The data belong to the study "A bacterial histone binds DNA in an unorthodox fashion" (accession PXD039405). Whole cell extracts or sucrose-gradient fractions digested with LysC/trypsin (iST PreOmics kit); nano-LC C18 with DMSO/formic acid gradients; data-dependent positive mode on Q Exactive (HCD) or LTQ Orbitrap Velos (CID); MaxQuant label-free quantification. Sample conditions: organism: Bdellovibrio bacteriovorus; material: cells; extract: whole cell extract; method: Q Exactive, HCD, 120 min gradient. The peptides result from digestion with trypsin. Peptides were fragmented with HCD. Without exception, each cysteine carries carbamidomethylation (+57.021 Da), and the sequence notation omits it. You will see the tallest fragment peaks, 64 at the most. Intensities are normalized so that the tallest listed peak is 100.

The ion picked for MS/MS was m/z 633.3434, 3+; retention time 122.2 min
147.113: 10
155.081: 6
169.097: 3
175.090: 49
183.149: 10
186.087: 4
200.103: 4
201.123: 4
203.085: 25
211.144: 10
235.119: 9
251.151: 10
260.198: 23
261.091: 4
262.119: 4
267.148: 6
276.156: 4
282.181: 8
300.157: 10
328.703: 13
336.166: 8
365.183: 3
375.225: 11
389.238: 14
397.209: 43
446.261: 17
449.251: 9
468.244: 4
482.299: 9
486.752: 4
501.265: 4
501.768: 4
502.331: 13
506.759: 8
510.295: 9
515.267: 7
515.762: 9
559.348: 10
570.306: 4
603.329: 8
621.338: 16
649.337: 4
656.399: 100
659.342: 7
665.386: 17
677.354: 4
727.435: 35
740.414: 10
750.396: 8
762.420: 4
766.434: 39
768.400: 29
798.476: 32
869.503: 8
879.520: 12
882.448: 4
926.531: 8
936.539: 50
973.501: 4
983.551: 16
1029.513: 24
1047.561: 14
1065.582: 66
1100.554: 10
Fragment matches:
147.113,y(1)+ +K
260.198,y(2)+ +L
375.225,y(3)+ +D
446.261,y(4)+ +A
559.348,y(5)+ +L
656.399,y(6)+ +P
328.703,y(6)++
727.435,y(7)+ +A
798.476,y(8)+ +A
869.503,y(9)+ +A
926.531,y(10)+ +G
983.551,y(11)+ +G
336.166,b(3)+ +TPH
449.251,b(4)+ +I
621.338,b(6)+ +TA
768.400,b(7)+ +F
486.752,b(9)++ +FG
1029.513,b(10)+ +G
515.267,b(10)++
1100.554,b(11)+ +A
603.329,b(6)-H2O+
750.396,b(7)-H2O+
740.414,a(7)+
169.097,internal AP
183.149,internal PL-CO
186.087,internal GGA
200.103,internal GAA
211.144,internal PL
235.119,internal PH
251.151,internal HI
262.119,internal FGG
282.181,internal APL
300.157,internal LAD
397.209,internal PLAD
510.295,internal PLADL
Matches:
1) TPHITAFFGGAAAPLADLK (0.99)
Mods: none | Elemental formula: C89H136N22O24 | Calculated monoisotopic mass: 1897.0098 Da | Error: -0.7 ppm | Matched intensity: 58% | Cleavages seen: 15 of 18 | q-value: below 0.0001 | Order taken from the database: T1-H3, T5-A6